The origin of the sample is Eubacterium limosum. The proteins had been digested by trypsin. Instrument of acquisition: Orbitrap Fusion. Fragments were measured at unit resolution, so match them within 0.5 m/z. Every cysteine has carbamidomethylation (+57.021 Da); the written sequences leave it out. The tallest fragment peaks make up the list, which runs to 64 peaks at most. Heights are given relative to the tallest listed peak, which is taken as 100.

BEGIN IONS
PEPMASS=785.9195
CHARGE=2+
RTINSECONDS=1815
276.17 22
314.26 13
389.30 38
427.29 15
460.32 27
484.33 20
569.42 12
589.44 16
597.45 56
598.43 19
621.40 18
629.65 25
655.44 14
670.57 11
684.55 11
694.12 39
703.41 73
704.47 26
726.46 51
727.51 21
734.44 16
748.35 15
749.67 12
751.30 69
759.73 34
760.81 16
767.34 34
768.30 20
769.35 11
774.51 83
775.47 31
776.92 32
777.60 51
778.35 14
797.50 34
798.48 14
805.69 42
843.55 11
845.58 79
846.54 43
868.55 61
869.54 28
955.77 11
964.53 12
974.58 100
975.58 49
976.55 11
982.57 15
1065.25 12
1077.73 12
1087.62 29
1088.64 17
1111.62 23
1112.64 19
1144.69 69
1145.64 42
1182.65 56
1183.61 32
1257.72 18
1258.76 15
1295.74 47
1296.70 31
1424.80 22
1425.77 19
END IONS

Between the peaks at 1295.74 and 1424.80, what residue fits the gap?
Observed difference: 129.06. Matching residue: glutamate (E). Residue mass: 129.04.

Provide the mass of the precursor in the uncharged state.
1569.824 Da, calculated as (m/z − 1.00728) × 2.

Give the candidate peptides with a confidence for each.
ALEIGIEAANEAIEK
Conf.: 99%

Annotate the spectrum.
974.58 = y9, 774.51 = y7, 845.58 = y8, 703.41 = y6, 1144.69 = y11, 868.55 = b9, 1182.65 = b12, 597.45 = b6, 726.46 = b7, 975.58 = y9 13C, 1295.74 = b13, 846.54 = y8 13C, 1145.64 = y11 13C, 694.12 = y13++, 389.30 = y3, 797.50 = b8, 1183.61 = b12 13C, 776.92 = prec-H2O++, 775.47 = y7 13C, 1296.70 = b13 13C, 1087.62 = y10, 869.54 = b9 13C, 460.32 = y4, 704.47 = y6 13C, 629.65 = y12++, 1111.62 = b11, 1424.80 = b14, 276.17 = y2, 727.51 = b7 13C, 484.33 = b5, 1112.64 = b11 13C, 598.43 = b6 13C, 1425.77 = b14 13C, 1257.72 = y12, 1088.64 = y10 13C, 589.44 = y5, 982.57 = b10, 427.29 = b4, 1258.76 = y12 13C, 798.48 = b8 13C, 314.26 = b3, 964.53 = b10-H2O, 569.42 = a6

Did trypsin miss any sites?
Missed sites: 0.

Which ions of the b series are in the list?
b3, b4, b5, b6, b7, b8, b9, b10, b11, b12, b13 and b14.

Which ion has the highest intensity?
The signal at m/z 974.58 is annotated y9: the last 9 residues (EAANEAIEK), charge 1+.